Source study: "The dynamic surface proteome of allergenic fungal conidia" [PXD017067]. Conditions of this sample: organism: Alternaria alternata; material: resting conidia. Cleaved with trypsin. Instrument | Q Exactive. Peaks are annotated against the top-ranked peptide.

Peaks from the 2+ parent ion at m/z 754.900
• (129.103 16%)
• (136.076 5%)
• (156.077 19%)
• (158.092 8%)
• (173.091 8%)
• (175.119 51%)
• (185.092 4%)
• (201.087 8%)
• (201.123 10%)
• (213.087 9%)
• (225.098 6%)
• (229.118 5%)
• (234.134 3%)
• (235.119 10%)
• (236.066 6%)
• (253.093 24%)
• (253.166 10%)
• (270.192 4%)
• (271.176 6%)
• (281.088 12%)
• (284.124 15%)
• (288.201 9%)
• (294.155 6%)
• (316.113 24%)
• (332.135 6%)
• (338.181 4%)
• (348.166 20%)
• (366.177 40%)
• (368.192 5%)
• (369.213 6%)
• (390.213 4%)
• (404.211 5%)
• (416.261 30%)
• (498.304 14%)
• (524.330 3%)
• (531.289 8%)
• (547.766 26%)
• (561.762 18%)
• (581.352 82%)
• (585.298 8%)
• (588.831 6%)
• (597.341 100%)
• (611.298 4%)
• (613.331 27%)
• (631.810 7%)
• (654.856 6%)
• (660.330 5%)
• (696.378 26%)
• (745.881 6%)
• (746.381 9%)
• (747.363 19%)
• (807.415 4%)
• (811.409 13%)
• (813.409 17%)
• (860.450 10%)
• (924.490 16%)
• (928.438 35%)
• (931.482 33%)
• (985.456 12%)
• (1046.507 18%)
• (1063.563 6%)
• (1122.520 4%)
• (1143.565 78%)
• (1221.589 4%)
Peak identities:
597.341 y10++
581.352 y5+
175.119 y1+
928.438 b8+
696.378 y6+
316.113 b3+
561.762 b10++
813.409 b7+
924.490 y8+
498.304 int(DIRI)
811.409 y7+
985.456 b9+
201.123 int(DI-CO)
288.201 y2+
746.381 precursor-NH3++
585.298 b5+
201.087 b2+
173.091 a2+
158.092 y1-NH3+
1063.563 y9-NH3+
654.856 y11++
271.176 y2-NH3+
294.155 int(GHV)
588.831 y10-NH3++
229.118 int(DI)
1221.589 b11+
270.192 y2-H2O+
1122.520 b10+
611.298 b11++
524.330 y4+
Suggested sequence: AEDIRIDDGHVLR, very likely
Modifications: none; Chemical formula: C63H105N21O22; Intensity explained: 51%; Backbone bonds with an ion: 10 of 12; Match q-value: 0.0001; Protein match: Cyanovirin-N domain-containing protein (AA0117_g3940, A0A4Q4NM24); Measured neutral mass: 1507.785 Da; Peptide ends: one end was not made by the enzyme